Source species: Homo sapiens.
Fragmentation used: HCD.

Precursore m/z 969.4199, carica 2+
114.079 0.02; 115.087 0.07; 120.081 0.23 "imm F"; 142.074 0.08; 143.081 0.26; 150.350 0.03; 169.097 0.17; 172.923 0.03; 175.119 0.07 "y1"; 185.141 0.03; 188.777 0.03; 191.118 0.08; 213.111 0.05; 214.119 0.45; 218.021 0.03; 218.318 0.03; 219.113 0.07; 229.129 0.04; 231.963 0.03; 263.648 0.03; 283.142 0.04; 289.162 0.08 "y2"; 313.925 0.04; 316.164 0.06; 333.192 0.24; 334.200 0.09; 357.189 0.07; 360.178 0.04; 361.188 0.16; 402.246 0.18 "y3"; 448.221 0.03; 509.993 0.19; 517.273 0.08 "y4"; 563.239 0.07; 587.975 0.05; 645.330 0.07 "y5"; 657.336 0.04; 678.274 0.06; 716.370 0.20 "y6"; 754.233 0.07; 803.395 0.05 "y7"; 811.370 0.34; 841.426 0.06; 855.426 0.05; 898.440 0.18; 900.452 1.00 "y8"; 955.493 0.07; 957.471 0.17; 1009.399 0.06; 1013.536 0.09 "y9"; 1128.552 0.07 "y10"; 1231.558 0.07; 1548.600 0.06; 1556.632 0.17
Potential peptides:
#1 (+43.01)-AAFSDDC(+57.02)DLPSAQDINR (99%)
Mods: carbamylation on the N-terminus and carbamidomethylation on C7 | Theoretical neutral mass: 1936.8221 Da | Bond coverage: 10 of 16 | Species: Homo sapiens | Observed mass: 1936.825 Da | Order not shown by the fragments: A1-C7